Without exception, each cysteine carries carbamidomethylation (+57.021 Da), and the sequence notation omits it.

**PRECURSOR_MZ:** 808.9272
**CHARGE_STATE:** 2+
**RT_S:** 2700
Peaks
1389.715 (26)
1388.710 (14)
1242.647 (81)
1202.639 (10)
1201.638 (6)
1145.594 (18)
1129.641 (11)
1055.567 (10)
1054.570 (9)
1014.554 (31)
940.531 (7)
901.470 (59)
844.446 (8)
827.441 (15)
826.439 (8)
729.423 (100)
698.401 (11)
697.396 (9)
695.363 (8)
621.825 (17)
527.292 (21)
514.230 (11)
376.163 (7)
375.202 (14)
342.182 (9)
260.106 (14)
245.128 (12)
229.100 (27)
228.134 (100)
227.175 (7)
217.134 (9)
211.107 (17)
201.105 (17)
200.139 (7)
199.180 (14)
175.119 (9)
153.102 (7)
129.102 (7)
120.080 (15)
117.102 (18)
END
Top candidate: VQFPMIGDPTATLAR (0.99)
Modified residues: none; Chemical formula: C72H117N19O21S; Calculated mass: 1615.8392 Da; Error: +0.4 ppm; Intensity explained: 76%; Cleavages seen: 8 of 14; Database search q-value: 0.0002; Observed mass: 1615.840 Da; Stretches of unproven order: V1-Q2, P9-A14
Fragment annotation: 120.080 -> Imm-F, 175.119 -> y1, 200.139 -> a2, 201.105 -> internal PM-CO, 211.107 -> b2-NH3, 217.134 -> internal FP-CO, 228.134 -> b2, 229.100 -> internal PM, 245.128 -> internal FP, 342.182 -> internal PMI, 375.202 -> b3, 514.230 -> internal PMIGD, 621.825 -> y12 2+, 695.363 -> y13 2+, 729.423 -> y7, 826.439 -> y8-H2O, 844.446 -> y8, 901.470 -> y9, 1014.554 -> y10, 1145.594 -> y11, 1242.647 -> y12, 1389.715 -> y13

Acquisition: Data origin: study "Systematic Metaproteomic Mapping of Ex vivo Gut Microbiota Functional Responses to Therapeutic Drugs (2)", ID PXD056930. The sample: organism: human gut metagenome; material: feces (ex vivo cultured gut microbiota). The protease used was trypsin. The spectra come from Orbitrap Exploris 480, and fragmentation was by HCD.